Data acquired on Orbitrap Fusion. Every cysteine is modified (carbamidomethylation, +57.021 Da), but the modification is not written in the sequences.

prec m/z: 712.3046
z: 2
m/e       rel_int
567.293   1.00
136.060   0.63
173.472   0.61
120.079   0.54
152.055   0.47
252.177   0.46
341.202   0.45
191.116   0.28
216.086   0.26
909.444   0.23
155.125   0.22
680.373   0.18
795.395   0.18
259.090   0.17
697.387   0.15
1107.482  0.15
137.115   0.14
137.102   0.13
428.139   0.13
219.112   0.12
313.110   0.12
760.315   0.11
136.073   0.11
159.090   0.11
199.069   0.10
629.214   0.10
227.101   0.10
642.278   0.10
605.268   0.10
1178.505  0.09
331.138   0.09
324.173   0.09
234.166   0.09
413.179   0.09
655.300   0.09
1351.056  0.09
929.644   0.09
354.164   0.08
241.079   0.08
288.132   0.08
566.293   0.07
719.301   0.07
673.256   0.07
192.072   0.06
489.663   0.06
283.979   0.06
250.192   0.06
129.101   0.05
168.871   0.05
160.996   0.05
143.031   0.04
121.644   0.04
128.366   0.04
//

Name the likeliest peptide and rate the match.
FAS(ph)ENDLPEWK(+8)
Certainty: confident, 99%

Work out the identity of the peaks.
immonium F at 120.079, y1-H2O at 137.115, y1 at 155.125, immonium W at 159.090, a2 at 191.116, b2 at 219.112, internal-PE at 227.101, b3-H3PO4 at 288.132, y2-NH3 at 324.173, y2 at 341.202, internal-PEW at 413.179, y4 at 567.293, y5 at 680.373, y6 at 795.395, y7 at 909.444, y9-H3PO4 at 1107.482

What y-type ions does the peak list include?
y1, y2, y4, y5, y6 and y7.

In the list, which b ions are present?
b2.

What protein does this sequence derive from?
Ran-specific GTPase-activating protein (RANBP1, P43487), residues 58 to 68.